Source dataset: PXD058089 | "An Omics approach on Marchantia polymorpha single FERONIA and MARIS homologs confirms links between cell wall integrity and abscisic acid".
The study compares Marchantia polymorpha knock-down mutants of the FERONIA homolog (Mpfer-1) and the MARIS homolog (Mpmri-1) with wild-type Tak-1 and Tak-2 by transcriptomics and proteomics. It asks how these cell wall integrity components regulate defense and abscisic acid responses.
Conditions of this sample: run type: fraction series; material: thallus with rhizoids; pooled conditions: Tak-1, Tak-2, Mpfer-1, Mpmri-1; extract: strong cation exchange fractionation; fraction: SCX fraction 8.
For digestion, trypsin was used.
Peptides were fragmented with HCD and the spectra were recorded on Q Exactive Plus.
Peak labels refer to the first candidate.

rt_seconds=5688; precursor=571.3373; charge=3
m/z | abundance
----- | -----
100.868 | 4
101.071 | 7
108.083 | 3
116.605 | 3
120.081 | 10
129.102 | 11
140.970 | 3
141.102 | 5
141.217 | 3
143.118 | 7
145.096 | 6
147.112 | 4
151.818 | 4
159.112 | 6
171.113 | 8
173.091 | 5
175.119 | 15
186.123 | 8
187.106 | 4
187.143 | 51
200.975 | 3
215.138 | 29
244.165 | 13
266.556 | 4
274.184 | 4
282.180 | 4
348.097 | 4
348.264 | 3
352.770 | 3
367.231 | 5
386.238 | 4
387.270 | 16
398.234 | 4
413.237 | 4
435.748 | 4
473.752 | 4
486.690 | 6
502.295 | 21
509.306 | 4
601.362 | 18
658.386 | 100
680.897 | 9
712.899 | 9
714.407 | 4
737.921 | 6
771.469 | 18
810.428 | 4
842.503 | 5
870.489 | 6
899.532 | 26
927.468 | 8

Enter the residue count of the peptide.
17 residues in total.

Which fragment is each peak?
175.12: y1 +R; 274.18: y2 +V; 387.27: y3 +L; 502.30: y4 +D; 601.36: y5 +V; 658.39: y6 +G; 771.47: y7 +I; 386.24: y7++; 842.50: y8 +A; 899.53: y9 +G; 215.14: b2 +TL; 714.41: b7; 870.49: b9 +VG; 367.23: b4-H2O; 187.14: a2; 143.12: internal IG-CO; 159.11: internal SV-CO; 171.11: internal IG; 187.11: internal SV; 413.24: internal IGLE

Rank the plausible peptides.
1. TLIGLESVGAIGVDLVR | 0.99